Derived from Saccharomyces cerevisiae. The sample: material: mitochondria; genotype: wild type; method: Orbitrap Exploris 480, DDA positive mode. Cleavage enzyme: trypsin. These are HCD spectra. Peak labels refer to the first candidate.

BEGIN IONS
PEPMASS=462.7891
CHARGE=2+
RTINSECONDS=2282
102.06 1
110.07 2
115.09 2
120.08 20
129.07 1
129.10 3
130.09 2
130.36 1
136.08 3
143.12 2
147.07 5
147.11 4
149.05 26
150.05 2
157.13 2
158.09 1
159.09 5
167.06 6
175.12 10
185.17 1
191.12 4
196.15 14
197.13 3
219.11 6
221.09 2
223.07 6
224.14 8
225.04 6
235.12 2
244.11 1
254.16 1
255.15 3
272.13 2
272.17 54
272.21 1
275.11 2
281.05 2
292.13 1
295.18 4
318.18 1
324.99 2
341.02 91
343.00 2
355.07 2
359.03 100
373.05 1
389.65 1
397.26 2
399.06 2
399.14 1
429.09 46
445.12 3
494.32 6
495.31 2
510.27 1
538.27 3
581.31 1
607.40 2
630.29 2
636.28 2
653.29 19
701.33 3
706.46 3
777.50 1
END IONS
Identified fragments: 147.11 = y1, 397.26 = y3, 494.32 = y4, 607.40 = y5, 706.46 = y6, 777.50 = y7, 219.11 = b2, 318.18 = b3, 129.10 = y1-H2O, 130.09 = y1-NH3, 191.12 = a2, 110.07 = imm H, 120.08 = imm F
Putative peptide: FAVLPHLK (confidence 90%)
Mods: none | Formula: C46H73N11O9 | Error: +4.7 ppm | Bonds covered: 6 of 7 | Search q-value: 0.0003 | From protein: Amino-acid acetyltransferase, mitochondrial (ARG2, P40360) | Location: 464-471 | Species: Saccharomyces cerevisiae